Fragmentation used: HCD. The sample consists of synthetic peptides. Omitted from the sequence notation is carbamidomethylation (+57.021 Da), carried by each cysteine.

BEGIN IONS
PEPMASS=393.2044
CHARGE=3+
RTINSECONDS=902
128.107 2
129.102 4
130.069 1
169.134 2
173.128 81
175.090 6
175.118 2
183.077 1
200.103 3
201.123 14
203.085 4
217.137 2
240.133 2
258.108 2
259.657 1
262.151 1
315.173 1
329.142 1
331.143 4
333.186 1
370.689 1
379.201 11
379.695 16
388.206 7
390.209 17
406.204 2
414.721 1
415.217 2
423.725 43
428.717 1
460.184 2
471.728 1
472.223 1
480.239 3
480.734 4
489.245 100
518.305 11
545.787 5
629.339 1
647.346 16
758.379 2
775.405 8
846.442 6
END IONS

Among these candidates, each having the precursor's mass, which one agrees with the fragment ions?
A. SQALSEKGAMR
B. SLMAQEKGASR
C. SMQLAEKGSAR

Option B. Matching b and y ions: 2 for A, 14 for B and 7 for C.

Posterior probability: 0.99
Annotated peaks: y1 +R (175.118), y2 +S (262.151), y3 +A (333.186), y4 +G (390.209), y5 +K (518.305), y5++ (259.657), y6 +E (647.346), y7 +Q (775.405), y7++ (388.206), y8 +A (846.442), y8++ (423.725), y9++ +M (489.245), y10++ +L (545.787), b2 +SL (201.123), y6-H2O (629.339), y7-NH3 (758.379), y7-H2O++ (379.201), y7-NH3++ (379.695), y8-H2O++ (414.721), y9-H2O++ (480.239), y9-NH3++ (480.734), a2 (173.128), int. MA-CO (175.090), int. AQ (200.103), int. MA (203.085), int. QE (258.108), int. MAQ (331.143), int. MAQE (460.184)